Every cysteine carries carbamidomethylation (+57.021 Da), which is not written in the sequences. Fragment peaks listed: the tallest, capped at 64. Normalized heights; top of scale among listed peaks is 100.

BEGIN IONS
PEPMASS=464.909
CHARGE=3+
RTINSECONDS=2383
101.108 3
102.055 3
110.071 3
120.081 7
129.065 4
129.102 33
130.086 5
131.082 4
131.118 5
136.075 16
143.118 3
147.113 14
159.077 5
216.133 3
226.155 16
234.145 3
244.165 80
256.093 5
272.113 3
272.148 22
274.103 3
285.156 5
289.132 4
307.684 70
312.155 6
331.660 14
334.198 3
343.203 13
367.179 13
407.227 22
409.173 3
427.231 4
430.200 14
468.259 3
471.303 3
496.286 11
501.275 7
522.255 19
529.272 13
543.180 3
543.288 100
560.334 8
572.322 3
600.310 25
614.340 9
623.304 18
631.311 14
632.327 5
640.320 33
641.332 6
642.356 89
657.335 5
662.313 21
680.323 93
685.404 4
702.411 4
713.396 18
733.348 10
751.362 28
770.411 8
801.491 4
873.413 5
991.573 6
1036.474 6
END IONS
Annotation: y1 +K = 147.113, y2 +P = 244.165, y3 +Y = 407.227, y4 +D = 522.255, y5 +T = 623.304, y5(2+) = 312.155, y6 +G = 680.323, y7 +A = 751.362, y12(2+) = 640.320, b5 = 543.288, b5(2+) = 272.148, b6 +V = 642.356, b7 +A = 713.396, b8 +G = 770.411, y1-18 = 129.102, y1-17 = 130.086, y2-18 = 226.155, y6-18 = 662.313, y6-18(2+) = 331.660, y7-18 = 733.348, y7-18(2+) = 367.179, y12-18(2+) = 631.311, b9-18(2+) = 427.231, a7 = 685.404, AG internal = 129.065, GT-28 internal = 131.082, GT internal = 159.077, GTD-18 internal = 256.093, GTD internal = 274.103, immonium K = 101.108, immonium Y = 136.075
Hits:
1. ITRGDVAGTDYPK [almost certain]
Molecular formula: C60H97N17O21
Backbone bonds with an ion: 9 of 12
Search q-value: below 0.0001
Residues whose order the peaks leave open: T2-D5

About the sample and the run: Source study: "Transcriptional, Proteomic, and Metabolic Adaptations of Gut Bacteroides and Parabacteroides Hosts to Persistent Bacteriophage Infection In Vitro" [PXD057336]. The digestion used trypsin. The instrument in this experiment was Orbitrap Exploris 480; ions were fragmented by HCD.